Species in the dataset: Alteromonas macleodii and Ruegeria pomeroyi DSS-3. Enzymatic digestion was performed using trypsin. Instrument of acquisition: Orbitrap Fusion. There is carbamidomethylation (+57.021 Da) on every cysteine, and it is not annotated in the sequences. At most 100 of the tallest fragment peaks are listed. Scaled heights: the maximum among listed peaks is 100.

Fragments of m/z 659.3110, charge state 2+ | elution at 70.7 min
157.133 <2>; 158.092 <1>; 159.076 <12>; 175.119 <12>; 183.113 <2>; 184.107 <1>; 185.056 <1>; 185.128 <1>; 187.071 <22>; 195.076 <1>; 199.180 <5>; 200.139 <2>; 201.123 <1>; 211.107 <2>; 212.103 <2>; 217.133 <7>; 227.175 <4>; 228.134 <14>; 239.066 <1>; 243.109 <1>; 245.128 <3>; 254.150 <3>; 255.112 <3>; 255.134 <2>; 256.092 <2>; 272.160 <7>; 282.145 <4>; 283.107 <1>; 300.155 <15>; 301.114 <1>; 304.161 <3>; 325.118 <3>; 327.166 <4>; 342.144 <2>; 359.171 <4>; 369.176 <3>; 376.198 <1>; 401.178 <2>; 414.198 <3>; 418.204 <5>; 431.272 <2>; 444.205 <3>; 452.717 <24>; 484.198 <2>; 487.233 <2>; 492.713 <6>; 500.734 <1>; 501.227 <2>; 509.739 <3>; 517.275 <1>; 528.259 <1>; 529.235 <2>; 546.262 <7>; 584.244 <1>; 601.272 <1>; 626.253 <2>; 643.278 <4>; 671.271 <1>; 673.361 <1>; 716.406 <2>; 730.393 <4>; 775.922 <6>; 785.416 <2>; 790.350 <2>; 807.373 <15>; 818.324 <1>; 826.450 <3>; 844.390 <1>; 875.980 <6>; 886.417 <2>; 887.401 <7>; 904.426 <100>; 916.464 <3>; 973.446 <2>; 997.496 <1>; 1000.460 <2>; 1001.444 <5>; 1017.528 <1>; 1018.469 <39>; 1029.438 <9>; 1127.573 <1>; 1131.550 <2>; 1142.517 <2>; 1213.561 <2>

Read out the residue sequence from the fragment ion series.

Since the precursor at m/z 659.3110 has charge 2+, its neutral mass is 1316.607 Da.

y-ion series, C-terminus onward, starting at 19.018 (water plus a proton):
y1 175.119: +156.101 = R
y2 304.161: +129.042 = E
y3 418.204: +114.043 = N
y4 546.262: +128.058 = Q
y6 807.373: +261.111 = tentatively F + N, order unknown
y7 904.426: +97.053 = P
y8 1018.469: +114.043 = N
y9 1131.550: +113.081 = L/I
Subtract the last y ion from the whole peptide (MH+): 186.06 = tentatively W, or A + D, or E + G, order unknown

b ladder (N-terminus first), start = proton (1.007):
b? 187.071: +186.064 = tentatively W, or A + D, or E + G, order unknown
b? 300.155: +113.084 = L/I
b? 414.198: +114.043 = N

What the steps support is [186.064 Da]LNP[261.111 Da]QNER; they leave the rest open. Mass does not tell L from I, so L stands for either.

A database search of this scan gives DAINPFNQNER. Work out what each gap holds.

- DA: calculated 186.064, observed 186.064
- FN: calculated 261.111, observed 261.111
The whole peptide comes to 1316.611 Da, against 1316.607 measured.

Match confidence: 0.99
Fragment assignments: y1 (175.119), y2 (304.161), y3 (418.204), y4 (546.262), y6 (807.373), y7 (904.426), y7 2+ (452.717), y8 (1018.469), y8 2+ (509.739), y9 (1131.550), b2 (187.071), b3 (300.155), b4 (414.198), y1-NH3 (158.092), y3-NH3 (401.178), y4-NH3 (529.235), y5-NH3 (643.278), y6-NH3 (790.350), y7-H2O (886.417), y7-NH3 (887.401), y7-NH3 2+ (444.205), y8-H2O (1000.460), y8-NH3 (1001.444), y8-H2O 2+ (500.734), y8-NH3 2+ (501.227), b3-H2O (282.145), a2 (159.076), a3 (272.160), internal AI-CO (157.133), internal NP-CO (184.107), internal AI (185.128), internal IN-CO (200.139), internal NP (212.103), internal PF-CO (217.133), internal IN (228.134), internal NQ (243.109), internal PF (245.128), internal NPF (359.171), internal PFNQ (487.233), internal PFNQN (601.272)